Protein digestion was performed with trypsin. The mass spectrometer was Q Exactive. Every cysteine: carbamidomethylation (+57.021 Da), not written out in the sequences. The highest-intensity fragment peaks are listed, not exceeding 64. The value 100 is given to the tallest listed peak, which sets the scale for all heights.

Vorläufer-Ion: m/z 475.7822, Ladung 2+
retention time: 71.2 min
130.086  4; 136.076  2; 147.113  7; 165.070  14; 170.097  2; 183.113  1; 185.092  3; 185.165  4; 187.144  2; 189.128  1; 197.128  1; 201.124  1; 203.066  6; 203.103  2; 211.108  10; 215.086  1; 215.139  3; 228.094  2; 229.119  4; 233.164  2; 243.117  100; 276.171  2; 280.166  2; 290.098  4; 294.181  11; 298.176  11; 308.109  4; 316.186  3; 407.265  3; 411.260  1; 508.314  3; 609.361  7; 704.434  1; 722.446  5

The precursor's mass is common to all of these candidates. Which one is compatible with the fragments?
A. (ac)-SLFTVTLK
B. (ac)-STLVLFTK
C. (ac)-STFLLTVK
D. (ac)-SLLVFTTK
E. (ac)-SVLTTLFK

(ac)-SVLTTLFK, choice E.

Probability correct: 0.99
Peak assignments: 130.086 (y1-NH3), 147.113 (y1), 201.124 (a2), 211.108 (b2-H2O), 229.119 (b2), 276.171 (y2-H2O), 294.181 (y2), 298.176 (int(LTT-H2O)), 316.186 (int(LTT)), 407.265 (y3), 411.260 (y7++), 508.314 (y4), 609.361 (y5), 704.434 (y6-H2O), 722.446 (y6)